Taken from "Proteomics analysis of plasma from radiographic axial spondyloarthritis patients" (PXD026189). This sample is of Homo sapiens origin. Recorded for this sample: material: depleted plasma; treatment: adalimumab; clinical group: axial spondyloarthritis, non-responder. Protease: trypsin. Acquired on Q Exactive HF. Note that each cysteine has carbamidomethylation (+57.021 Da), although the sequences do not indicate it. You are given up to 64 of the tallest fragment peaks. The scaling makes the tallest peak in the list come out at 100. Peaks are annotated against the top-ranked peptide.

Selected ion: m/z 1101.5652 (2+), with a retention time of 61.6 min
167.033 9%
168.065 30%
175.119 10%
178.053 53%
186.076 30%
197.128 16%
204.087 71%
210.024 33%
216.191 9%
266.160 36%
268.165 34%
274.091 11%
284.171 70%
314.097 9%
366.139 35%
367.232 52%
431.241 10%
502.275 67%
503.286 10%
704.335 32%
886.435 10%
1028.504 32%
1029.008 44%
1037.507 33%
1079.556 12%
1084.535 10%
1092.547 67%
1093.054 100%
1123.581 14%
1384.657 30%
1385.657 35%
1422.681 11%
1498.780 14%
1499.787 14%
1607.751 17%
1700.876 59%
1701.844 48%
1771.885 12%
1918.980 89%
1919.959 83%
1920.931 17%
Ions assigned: y2 (284.17), y3 (431.24), y4 (502.28), y6 (704.34), y9 (1079.56), b3 (268.17), b11 (1123.58), b14 (1498.78), b16 (1700.88), b17 (1771.89), b17(2+) (886.44), b18 (1918.98), b19(2+) (1028.50), y2-H2O (266.16), parent-H2O(2+) (1092.55), parent-NH3(2+) (1093.05), internal PGIV (367.23), b19(2+) isotope (1029.01), b14 isotope (1499.79)
Rank 1: LPGIVAEGRDDLYVSDAFHK
Certainty: 0.90
Alternatives: none
Molecular formula: C99H152N26O31; Monoisotopic mass: 2201.1117 Da; Explained intensity: 56%; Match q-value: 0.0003; Source protein: Antithrombin-III (SERPINC1, P01008); Order not fixed by the main ion series: L1-G3, I4-D11, L12-V14, S15-D16